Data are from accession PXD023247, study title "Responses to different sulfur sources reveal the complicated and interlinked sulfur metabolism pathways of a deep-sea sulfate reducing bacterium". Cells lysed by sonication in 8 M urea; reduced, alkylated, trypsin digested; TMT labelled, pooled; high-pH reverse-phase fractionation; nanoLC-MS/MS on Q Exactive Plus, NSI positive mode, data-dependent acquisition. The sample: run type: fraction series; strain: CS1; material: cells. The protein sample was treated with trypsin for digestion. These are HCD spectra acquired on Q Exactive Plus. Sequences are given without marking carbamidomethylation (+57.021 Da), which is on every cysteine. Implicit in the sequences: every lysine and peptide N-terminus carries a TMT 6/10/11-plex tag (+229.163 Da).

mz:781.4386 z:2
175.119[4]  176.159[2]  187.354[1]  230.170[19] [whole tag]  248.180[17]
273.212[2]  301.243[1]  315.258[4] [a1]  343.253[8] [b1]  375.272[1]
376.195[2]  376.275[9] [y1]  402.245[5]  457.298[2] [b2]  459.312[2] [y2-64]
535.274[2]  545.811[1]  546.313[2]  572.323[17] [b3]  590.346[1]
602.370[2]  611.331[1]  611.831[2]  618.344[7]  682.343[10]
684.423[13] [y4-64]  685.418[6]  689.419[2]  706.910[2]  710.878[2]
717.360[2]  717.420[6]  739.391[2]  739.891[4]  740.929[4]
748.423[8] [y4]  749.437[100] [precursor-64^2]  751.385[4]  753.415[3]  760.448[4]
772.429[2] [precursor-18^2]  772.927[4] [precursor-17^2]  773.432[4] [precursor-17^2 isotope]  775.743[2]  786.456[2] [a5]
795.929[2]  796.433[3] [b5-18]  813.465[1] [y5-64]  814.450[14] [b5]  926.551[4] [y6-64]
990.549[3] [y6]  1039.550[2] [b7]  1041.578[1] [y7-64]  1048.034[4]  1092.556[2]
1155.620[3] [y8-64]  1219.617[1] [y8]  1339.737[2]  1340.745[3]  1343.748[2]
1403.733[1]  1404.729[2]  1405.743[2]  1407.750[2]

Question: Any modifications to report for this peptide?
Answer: Yes: oxidation on M8.

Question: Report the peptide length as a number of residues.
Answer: The peptide has 9 residues.

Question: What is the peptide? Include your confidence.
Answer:
1) INDLEPQM(+15.99)K | very strong, 99%